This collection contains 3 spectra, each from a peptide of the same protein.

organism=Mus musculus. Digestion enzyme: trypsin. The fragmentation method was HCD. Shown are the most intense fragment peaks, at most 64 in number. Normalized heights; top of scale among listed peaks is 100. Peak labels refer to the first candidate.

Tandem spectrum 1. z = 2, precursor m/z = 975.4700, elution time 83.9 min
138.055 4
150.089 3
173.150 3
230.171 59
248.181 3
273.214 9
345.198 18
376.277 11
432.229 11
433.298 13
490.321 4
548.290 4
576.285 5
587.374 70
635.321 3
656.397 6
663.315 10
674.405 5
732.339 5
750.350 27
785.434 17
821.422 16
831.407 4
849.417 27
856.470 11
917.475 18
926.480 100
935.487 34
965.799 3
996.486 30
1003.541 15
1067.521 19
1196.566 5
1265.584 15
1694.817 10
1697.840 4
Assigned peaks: 376.277 [y1 +K(tmt)], 433.298 [y2 +G], 490.321 [y3 +G], 587.374 [y4 +P], 345.198 [b1 +(tmt)-D], 432.229 [b2 +S], 576.285 [b4 +GS], 663.315 [b5 +S], 750.350 [b6 +S], 849.417 [b7 +V], 996.486 [b8 +F], 1067.521 [b9 +A], 1196.566 [b10 +E], 656.397 [y5-H3PO4], 785.434 [y6-H3PO4], 856.470 [y7-H3PO4], 1003.541 [y8-H3PO4], 732.339 [b6-H2O], 831.407 [b7-H2O], 1265.584 [b11-H3PO4], 548.290 [a4], 635.321 [a5], 821.422 [a7], 926.480 [prec-H3PO4^2], 230.171 [intact tag]
Best hit: (tmt)-DSGSSSVFAES(ph)PGGK(tmt) [99%]

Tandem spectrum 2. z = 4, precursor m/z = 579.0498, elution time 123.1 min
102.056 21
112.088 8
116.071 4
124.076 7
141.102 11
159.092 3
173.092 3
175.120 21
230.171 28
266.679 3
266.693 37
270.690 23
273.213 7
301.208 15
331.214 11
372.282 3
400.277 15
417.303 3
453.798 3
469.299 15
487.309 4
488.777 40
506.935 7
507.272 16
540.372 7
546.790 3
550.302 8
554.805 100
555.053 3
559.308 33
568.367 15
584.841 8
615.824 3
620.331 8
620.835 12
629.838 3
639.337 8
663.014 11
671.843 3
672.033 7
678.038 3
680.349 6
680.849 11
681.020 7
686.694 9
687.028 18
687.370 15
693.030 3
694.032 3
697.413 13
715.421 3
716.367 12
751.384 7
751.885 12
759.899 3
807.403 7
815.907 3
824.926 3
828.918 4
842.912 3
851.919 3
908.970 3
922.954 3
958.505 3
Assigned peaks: 175.120 [y1 +R], 266.693 [y2^2 +K(tmt)], 331.214 [y3^2 +E], 488.777 [y5^2 +WE], 759.899 [y10^2], 506.935 [y10^3], 301.208 [b1 +(tmt)-A], 400.277 [b2 +V], 615.824 [y7-NH3^2], 680.349 [y8-NH3^2], 751.384 [y10-NH3^2], 815.907 [y11-NH3^2], 469.299 [b3-H3PO4], 568.367 [b4-H3PO4], 697.413 [b5-H3PO4], 620.331 [b10-H3PO4^2], 273.213 [a1], 372.282 [a2], 102.056 [imm E], 112.088 [imm R-NH3], 159.092 [imm W], 230.171 [intact tag], 620.835 [b10-H3PO4^2 M+1], 680.849 [y8-NH3^2 M+1], 751.885 [y10-NH3^2 M+1]
Best hit: (tmt)-AVS(ph)VEAAERDWEEK(tmt)R [99%]

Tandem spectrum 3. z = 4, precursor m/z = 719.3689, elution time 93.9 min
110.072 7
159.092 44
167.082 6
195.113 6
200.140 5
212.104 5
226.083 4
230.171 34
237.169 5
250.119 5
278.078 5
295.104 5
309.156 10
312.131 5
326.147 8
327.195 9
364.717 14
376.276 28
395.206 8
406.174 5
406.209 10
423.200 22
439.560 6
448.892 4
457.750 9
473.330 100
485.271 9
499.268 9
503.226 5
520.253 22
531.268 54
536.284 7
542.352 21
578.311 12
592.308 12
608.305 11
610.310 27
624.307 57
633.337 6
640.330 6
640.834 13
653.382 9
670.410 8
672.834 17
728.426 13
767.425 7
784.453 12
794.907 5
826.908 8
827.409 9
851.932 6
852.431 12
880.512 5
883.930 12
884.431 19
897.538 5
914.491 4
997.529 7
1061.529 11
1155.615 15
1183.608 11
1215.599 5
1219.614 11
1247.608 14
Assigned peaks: 376.276 [y1 +K(tmt)], 473.330 [y2 +P], 237.169 [y2^2], 640.330 [y3 +S(ph)], 728.426 [b4], 364.717 [b4^2], 914.491 [b6 +EG], 457.750 [b6^2], 1061.529 [b7 +M(ox)], 531.268 [b7^2], 1247.608 [b8 +W], 624.307 [b8^2], 672.834 [b9^2 +P], 826.908 [b12^2 +PPN], 883.930 [b13^2 +N], 542.352 [y3-H3PO4], 670.410 [y4-H3PO4], 784.453 [y5-H3PO4], 897.538 [y6-H3PO4], 997.529 [b7-CH4SO], 1183.608 [b8-CH4SO], 1219.614 [a8], 195.113 [internal-PP], 212.104 [internal-PN], 309.156 [internal-PPN], 326.147 [internal-PNN], 406.209 [internal-PPPN], 423.200 [internal-PPNN], 520.253 [internal-PPPNN], 536.284 [internal-PPNNL], 633.337 [internal-PPPNNL], 159.092 [imm W], 230.171 [intact tag], 827.409 [b12^2 M+1], 884.431 [b13^2 M+1]
Best hit: (tmt)-RQVDEGM(ox)WPPPNNLLNQS(ph)PK(tmt) [99%]

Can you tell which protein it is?
SRC kinase signaling inhibitor 1 (Srcin1, Q9QWI6).

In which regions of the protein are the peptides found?
DSGSSSVFAESPGGK (578-592), RQVDEGMWPPPNNLLNQSPK (894-913), AVSVEAAERDWEEKR (972-986).

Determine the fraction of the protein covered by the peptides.
50 of 1250 residues; coverage 4%.